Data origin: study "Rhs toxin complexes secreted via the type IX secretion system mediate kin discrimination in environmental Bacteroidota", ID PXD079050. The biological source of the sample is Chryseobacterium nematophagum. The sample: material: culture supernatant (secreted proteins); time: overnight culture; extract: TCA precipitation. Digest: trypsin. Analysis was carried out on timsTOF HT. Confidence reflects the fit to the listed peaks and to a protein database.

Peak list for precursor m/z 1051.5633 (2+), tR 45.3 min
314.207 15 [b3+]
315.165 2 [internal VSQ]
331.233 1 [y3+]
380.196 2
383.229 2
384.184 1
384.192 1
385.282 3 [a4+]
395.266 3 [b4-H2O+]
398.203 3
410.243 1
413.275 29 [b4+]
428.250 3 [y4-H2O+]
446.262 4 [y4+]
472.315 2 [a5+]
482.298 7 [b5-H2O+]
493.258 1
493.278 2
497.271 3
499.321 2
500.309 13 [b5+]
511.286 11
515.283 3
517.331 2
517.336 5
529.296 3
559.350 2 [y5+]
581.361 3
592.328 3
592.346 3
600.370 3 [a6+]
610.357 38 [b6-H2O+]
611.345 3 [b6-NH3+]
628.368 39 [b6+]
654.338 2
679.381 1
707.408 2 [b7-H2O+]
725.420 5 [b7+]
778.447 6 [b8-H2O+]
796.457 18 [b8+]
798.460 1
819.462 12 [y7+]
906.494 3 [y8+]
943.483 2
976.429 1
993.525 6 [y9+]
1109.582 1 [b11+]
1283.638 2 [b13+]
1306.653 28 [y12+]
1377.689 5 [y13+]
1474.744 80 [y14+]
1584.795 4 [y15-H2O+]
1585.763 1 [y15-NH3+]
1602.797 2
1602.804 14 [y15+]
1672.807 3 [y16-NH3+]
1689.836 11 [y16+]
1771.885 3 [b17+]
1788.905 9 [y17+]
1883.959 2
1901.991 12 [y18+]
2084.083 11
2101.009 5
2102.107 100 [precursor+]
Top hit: SILVSQPAPSESSPYLDIAK [confident]
Modified residues: none
Chemical formula: C94H152N22O32
Calculated monoisotopic mass: 2101.0943 Da
Share of listed intensity explained: 86%
Backbone bonds with an ion: 13 of 19
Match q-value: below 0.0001
Source protein: Uroporphyrinogen-III synthase (D1631_02310, A0A3M7TLA0)
Position in protein: 5-24
Organism: Chryseobacterium nematophagum
Neutral mass: 2101.112 Da